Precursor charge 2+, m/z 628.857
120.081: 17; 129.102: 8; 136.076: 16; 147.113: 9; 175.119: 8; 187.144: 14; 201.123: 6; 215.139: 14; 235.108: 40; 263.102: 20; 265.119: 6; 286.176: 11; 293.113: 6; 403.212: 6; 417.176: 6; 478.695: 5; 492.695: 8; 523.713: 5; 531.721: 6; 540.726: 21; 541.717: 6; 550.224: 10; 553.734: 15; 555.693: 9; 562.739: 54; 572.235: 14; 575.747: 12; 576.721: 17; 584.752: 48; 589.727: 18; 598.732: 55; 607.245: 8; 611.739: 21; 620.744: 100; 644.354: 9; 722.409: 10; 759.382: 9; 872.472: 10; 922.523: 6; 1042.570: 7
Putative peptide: TLAVLDAGIPMR
Match probability: 90%
Modified residues: none; Molecular formula: C55H97N15O16S; Share of listed intensity explained: 13%; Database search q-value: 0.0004; Protein match: Exosome complex component RRP41 (EXOSC4, Q9NPD3); Order not fixed by the main ion series: T1-L2, A7-I9, P10-M11
Assignments:
y1 175.119
a2 187.144
b2 215.139
b3 286.176
y3 403.212
y6 644.354
y7 759.382
y8 872.472
y10 1042.570

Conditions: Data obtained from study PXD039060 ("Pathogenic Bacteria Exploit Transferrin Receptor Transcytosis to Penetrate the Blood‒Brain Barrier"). This one is from Homo sapiens. The study asks how meningitis-causing bacteria (NMEC, GBS and SPN) cross the blood-brain barrier, testing whether bacteria-containing vesicles fuse with transferrin receptor vesicles to allow transcytosis in human brain microvascular endothelial cells. Bacteria-containing vesicles were isolated magnetically from infected cells for proteomic analysis. Sample conditions: strain: HBMEC (human brain microvascular endothelial cells). Protein digestion was performed with trypsin. Instrument = Q Exactive HF; fragmentation = HCD.